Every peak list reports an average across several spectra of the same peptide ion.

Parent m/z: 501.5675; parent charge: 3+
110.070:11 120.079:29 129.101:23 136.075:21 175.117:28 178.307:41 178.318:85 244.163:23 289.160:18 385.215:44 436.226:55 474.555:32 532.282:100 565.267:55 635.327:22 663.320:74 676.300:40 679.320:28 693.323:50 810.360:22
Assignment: RLDFMM(+15.99)QEFNR
How sure: favoured, 70%
Other possibilities: RLDFM(+15.99)MQEFNR, outside chance, 25%
Too few site-determining ions to place the modification firmly.
Protein match: Endoribonuclease YicC (yicC, P23839) | Protein's organism: Escherichia coli
Identified fragments for the leading candidate: 175.117 = y1, 289.160 = y2, 436.226 = y3, 565.267 = y4, 693.323 = y5, 385.215 = b3, 532.282 = b4, 663.320 = b5, 810.360 = b6, 676.300 = y5-NH3, 635.327 = a5, 120.079 = immonium F

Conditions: The specimen is from Escherichia coli. Ions fragmented via HCD.